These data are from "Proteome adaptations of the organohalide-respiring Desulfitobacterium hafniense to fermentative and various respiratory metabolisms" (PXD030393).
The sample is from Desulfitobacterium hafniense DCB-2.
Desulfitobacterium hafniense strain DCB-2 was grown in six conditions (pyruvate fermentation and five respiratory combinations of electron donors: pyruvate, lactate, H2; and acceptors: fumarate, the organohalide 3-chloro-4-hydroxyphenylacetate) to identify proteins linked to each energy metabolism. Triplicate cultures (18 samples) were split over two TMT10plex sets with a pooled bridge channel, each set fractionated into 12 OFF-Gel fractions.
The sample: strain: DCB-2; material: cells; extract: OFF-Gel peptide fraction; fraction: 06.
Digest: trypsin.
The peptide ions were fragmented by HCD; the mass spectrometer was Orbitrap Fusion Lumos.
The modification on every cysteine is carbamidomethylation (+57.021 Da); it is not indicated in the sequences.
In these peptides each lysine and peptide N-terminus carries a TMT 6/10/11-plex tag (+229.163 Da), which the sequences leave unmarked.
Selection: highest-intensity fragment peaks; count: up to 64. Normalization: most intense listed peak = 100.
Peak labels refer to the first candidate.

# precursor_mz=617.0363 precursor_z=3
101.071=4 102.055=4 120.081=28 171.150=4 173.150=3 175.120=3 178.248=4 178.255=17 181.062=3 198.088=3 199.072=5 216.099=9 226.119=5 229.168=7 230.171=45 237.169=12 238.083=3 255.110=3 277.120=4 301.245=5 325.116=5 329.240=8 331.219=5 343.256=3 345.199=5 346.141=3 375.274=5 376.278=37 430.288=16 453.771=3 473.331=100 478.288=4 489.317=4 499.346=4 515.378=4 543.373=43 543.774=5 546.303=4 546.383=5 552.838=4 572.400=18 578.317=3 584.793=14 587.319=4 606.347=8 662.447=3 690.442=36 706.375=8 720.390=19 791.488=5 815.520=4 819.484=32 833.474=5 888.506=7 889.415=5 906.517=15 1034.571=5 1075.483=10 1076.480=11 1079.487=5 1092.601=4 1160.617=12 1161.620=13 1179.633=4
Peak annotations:
y_1 376.278
y_2 473.331
y_2 2+ 237.169
y_3 572.400
y_6 815.520
b_1 329.240
b_2 430.288
b_3 543.373
b_4 690.442
b_5 819.484
b_6 906.517
b_7 1034.571
b_6-H2O 888.506
b_9-H2O 1160.617
a_1 301.245
a_3 515.378
a_4 662.447
a_5 791.488
int(SQ-H2O) 198.088
int(SQ) 216.099
int(FE) 277.120
imm. Q 101.071
imm. E 102.055
imm. F 120.081
cleaved tag 230.171
b_9-H2O M+1 1161.620
Possible identities:
#1 VTLFESQGSVVPK (prob. 99%)
PTMs: only the fixed ones | Monoisotopic mass: 1848.0762 Da | Precursor error: +5.8 ppm | Intensity explained: 69% | Backbone bonds with an ion: 10 of 12 | Species: Desulfitobacterium hafniense | Order taken from the database: G8-V10